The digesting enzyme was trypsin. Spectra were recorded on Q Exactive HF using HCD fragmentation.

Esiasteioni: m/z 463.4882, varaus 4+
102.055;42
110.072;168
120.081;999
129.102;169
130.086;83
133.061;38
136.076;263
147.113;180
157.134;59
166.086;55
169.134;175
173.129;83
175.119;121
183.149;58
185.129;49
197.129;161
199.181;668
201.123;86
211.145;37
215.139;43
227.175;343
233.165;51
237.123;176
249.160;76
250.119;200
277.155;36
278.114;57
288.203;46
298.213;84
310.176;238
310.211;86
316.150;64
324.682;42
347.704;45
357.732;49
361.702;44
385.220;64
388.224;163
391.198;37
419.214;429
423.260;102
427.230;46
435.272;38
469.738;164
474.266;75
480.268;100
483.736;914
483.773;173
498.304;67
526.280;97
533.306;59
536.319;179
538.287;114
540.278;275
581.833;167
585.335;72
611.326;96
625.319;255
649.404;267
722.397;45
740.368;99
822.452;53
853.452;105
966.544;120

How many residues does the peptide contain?
Its length is 15 residues.

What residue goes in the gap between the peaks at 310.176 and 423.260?
A difference of 113.084 is observed; it matches leucine or isoleucine (L/I), residue mass 113.084.

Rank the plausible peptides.
RDLISHDELFSDIYK
Probability correct: 99%
Competing matches: none close

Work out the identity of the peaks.
120.081,imm(F)
483.736,b8^2+
199.181,int LI-28
419.214,b7^2+
227.175,int LI
540.278,b9^2+
136.076,imm(Y)
625.319,y5
310.176,y2
147.113,y1
129.102,y1-18
110.072,imm(H)
538.287,y4
423.260,y3
201.123,int IS
173.129,int IS-28
130.086,y1-17
249.160,int IY-28
585.335,b5
498.304,b4
316.150,int SDI
385.220,b3
722.397,b6
361.702,b6^2+
102.055,imm(E)
277.155,int IY